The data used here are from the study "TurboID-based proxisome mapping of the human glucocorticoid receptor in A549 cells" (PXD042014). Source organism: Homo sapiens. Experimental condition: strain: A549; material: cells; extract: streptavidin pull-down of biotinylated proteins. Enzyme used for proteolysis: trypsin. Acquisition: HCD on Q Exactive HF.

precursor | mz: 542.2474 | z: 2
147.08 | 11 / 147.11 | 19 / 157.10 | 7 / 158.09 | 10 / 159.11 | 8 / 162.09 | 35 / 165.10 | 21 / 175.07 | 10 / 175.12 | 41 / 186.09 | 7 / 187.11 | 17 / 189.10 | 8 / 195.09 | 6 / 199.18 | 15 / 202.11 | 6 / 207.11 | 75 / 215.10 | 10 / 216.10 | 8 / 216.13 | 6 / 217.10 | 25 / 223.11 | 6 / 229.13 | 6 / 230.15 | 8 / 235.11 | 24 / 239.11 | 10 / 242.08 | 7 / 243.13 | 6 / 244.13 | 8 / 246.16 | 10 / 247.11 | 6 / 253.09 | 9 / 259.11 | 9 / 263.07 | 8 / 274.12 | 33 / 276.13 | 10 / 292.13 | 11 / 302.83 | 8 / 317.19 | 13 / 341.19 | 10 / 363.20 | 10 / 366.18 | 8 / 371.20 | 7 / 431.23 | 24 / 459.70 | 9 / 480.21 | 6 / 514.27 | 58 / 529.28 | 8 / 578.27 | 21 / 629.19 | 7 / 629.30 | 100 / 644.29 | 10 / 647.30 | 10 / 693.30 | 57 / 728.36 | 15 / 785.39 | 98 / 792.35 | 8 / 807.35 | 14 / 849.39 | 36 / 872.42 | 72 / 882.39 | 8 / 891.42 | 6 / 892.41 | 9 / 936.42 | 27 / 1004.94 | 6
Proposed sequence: FSGVDM[+15.9949]NAAR 0.99
Molecular formula: C44H70N14O16S
Calculated monoisotopic mass: 1082.4815 Da
Explained intensity: 64%
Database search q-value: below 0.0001
Protein: Probable E3 ubiquitin-protein ligase HERC4 (HERC4, Q5GLZ8)
Position in protein: 455-464
Species: Homo sapiens
Residues the ladder does not order: none
What each peak is: y1-NH3 (158.09), y1 (175.12), a2 (207.11), b2-H2O (217.10), y2-NH3 (229.13), b2 (235.11), internal SGV (244.13), y2 (246.16), b3-H2O (274.12), b3 (292.13), y3 (317.19), y4 (431.23), y9-H2O++ (459.70), y5-CH4SO (514.27), y5 (578.27), y6-CH4SO (629.30), y6 (693.30), y8-CH4SO (785.39), y8 (849.39), y9-CH4SO (872.42), y9 (936.42)